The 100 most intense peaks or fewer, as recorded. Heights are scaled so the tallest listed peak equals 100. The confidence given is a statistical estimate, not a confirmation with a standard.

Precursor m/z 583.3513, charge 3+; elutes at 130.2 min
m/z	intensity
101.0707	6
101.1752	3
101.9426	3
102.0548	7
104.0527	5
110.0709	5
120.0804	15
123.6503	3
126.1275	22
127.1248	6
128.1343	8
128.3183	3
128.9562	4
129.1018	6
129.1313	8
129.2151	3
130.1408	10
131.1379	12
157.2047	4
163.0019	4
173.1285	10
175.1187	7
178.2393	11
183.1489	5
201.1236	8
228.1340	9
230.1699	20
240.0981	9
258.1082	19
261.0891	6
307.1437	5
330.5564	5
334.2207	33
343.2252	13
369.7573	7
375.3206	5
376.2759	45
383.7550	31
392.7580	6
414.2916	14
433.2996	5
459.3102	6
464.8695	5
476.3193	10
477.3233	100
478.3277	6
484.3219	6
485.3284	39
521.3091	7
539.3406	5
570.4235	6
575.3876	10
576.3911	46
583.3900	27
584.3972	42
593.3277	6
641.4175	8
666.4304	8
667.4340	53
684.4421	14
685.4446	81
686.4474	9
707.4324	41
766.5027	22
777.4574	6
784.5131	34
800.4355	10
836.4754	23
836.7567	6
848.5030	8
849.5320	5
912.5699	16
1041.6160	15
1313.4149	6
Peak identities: 376.2759 = y1 | 477.3233 = y2 | 576.3911 = y3 | 707.4324 = y4 | 836.4754 = y5 | 414.2916 = b2 | 485.3284 = b3 | 685.4446 = b5 | 784.5131 = b6 | 912.5699 = b7 | 1041.6160 = b8 | 459.3102 = y2-H2O | 667.4340 = b5-H2O | 766.5027 = b6-H2O | 173.1285 = int VT-CO | 201.1236 = int VT | 228.1340 = int VQ | 240.0981 = int QE-H2O | 258.1082 = int QE | 261.0891 = int EM | 101.0707 = imm(Q) | 102.0548 = imm(E) | 104.0527 = imm(M) | 230.1699 = tag ion | 126.1275 = tag reporter | 127.1248 = tag reporter | 128.1343 = tag reporter | 129.1313 = tag reporter | 130.1408 = tag reporter | 131.1379 = tag reporter | 478.3277 = y2 isotope | 686.4474 = b5 isotope
Sequence: [+229.1629]-AIAVTVQEMVTK[+229.1629]
ID confidence: confident
Mods: a TMT 6/10/11-plex tag on the N-terminus and a TMT 6/10/11-plex tag on K12
Elemental formula: C72[13C]8H140N16[15N]2O22S
Precursor mass error: +0.1 ppm
Protein: Talin 1 (TLN1, A0ABI7X3Y4)
Taxon: Felis catus
Residues the ladder does not order: A1-I2, V4-T5

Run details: Source species: Felis catus. Protein cleavage by trypsin. These spectra were measured on Orbitrap Fusion Lumos.